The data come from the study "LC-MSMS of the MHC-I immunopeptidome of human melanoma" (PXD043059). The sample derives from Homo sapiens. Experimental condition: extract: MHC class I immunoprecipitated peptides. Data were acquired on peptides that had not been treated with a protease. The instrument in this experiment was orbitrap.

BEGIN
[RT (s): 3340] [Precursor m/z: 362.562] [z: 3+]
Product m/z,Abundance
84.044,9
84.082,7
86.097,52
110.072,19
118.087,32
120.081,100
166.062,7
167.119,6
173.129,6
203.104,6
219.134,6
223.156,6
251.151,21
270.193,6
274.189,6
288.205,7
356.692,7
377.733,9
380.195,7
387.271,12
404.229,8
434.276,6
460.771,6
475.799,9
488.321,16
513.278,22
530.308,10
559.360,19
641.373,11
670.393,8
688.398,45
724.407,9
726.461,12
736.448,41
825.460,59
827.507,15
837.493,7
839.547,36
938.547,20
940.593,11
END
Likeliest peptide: RIQDKLLTV (near certain)
Calculated monoisotopic mass: 1084.6604 Da
Explained intensity: 30%
Bonds covered: 6 of 8
Protein: A-type potassium channel modulatory protein DPP6 (DPP6, P42658)
Residues: 848-856
Taxon: Homo sapiens
Order not fixed by the main ion series: R1-I2, Q3-D4
Fragment ions:
84.04 → imm. Q-NH3
84.08 → imm. K-NH3
86.10 → imm. L/I
118.09 → y1
219.13 → y2
270.19 → b2
377.73 → b6^2
434.28 → b7^2
475.80 → b8-H2O^2
513.28 → b4
641.37 → b5
736.45 → b6-H2O